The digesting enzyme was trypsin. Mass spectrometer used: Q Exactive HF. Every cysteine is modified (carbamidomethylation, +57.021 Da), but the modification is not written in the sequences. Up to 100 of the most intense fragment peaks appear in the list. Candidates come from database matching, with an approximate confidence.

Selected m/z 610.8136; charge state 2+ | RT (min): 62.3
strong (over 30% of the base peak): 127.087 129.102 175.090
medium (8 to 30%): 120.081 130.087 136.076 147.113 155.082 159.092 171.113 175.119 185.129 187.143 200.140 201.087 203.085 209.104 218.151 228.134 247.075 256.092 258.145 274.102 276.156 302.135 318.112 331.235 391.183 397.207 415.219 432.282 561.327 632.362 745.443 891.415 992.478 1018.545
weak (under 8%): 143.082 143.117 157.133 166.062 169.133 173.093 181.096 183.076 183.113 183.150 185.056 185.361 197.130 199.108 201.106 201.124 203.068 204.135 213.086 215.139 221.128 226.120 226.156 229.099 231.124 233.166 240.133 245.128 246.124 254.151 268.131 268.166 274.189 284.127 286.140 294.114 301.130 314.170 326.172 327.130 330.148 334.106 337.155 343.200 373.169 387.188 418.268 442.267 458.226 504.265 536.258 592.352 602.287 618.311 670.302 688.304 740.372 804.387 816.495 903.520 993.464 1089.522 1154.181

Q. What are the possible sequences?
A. AMDSALAETIAK, probability 0.99

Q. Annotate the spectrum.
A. 175.090 is a2, 129.102 is y1-18, 147.113 is y1, 130.087 is y1-17, 632.362 is y6, 256.092 is internal DSA-18, 218.151 is y2, 203.085 is b2, 432.282 is y4, 745.443 is y7, 331.235 is y3, 415.219 is internal LAET, 302.135 is internal AET, 561.327 is y5, 318.112 is b3, 1018.545 is y10, 200.140 is y2-18, 274.102 is internal DSA, 201.124 is y2-17, 284.127 is internal AET-18, 387.188 is internal DSAL, 334.106 is internal MDS, 314.170 is internal LAE, 903.520 is y9, 343.200 is internal SALA
Apparently also in the isolation window: MPTSWNLDEK/2 at m/z 610.78, with 229.099 is b2, 276.156 is y2, 330.148 is b3, 391.183 is y3, 504.265 is y4, 618.311 is y5, 804.387 is y6, 1089.522 is y9